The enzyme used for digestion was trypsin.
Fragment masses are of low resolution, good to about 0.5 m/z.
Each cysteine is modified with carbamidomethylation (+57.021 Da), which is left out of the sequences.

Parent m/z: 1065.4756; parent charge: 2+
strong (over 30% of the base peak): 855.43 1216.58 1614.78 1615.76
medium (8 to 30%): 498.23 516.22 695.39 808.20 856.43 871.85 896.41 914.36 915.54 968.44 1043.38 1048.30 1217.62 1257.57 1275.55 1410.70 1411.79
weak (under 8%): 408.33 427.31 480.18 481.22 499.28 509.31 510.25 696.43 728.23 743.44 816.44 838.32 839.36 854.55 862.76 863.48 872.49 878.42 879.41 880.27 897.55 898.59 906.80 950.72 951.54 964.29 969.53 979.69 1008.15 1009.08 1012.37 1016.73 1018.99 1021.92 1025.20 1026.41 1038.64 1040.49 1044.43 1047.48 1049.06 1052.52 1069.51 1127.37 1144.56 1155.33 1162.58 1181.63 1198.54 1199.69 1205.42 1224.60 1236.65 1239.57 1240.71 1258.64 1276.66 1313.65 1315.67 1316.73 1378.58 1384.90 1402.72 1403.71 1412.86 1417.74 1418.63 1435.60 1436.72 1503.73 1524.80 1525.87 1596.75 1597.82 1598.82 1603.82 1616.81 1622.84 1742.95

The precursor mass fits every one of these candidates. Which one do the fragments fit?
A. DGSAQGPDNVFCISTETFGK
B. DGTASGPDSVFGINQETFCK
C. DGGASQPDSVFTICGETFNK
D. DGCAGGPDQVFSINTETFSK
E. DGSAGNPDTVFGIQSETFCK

C; DGGASQPDSVFTICGETFNK. Number of matched b and y ions: 7 for A, 2 for B, 23 for C, 5 for D and 9 for E.

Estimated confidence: 99%
Interpreted peaks: 408.33 y3, 498.23 b6-H2O, 509.31 y4, 510.25 y4 isotope, 516.22 b6, 695.39 y6, 696.43 y6 isotope, 728.23 b8, 808.20 y14++, 838.32 y7-NH3, 839.36 y7-NH3 isotope, 855.43 y7, 856.43 y7 isotope, 871.85 y15++, 896.41 b10-H2O, 897.55 b10-H2O isotope, 914.36 b10, 915.54 y16++, 968.44 y8, 969.53 y8 isotope, 1043.38 b11-H2O, 1052.52 y9-NH3, 1069.51 y9, 1144.56 b12-H2O, 1162.58 b12, 1198.54 y10-H2O, 1199.69 y10-H2O isotope, 1216.58 y10, 1217.62 y10 isotope, 1257.57 b13-H2O, 1275.55 b13, 1276.66 b13 isotope, 1315.67 y11, 1316.73 y11 isotope, 1402.72 y12, 1403.71 y12 isotope, 1435.60 b14, 1436.72 b14 isotope, 1596.75 y14-H2O, 1597.82 y14-NH3, 1598.82 y14-NH3 isotope, 1614.78 y14, 1615.76 y14 isotope